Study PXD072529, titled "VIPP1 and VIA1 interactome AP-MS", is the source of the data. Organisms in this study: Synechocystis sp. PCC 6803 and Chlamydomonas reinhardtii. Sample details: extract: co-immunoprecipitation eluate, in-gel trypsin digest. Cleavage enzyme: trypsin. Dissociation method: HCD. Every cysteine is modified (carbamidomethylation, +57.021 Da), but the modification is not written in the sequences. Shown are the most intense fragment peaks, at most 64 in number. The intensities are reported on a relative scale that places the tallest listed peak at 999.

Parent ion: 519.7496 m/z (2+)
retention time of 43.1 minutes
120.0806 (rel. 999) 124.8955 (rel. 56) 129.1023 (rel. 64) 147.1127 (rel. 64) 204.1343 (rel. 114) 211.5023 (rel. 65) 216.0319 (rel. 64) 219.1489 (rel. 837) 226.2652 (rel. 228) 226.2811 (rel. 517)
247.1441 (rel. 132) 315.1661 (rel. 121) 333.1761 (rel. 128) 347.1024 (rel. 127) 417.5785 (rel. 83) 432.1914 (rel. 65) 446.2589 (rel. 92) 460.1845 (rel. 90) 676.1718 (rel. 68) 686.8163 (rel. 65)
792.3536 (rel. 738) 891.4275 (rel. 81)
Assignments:
120.0806: imm F
129.1023: y1-H2O
147.1127: y1
204.1343: y2
219.1489: a2
247.1441: b2
315.1661: y3-H2O
333.1761: y3
347.1024: GCE internal
446.2589: y4
460.1845: GCEI internal
792.3536: y7
891.4275: y8
Suggested sequence: FVGCEIEGK (0.99)
Mods: only the fixed ones; Elemental formula: C45H71N11O15S; Monoisotopic mass: 1037.4852 Da; Precursor error: -0.5 ppm; Matched intensity: 75%; Bond coverage: 6 of 8; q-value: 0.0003; Measured neutral mass: 1037.485 Da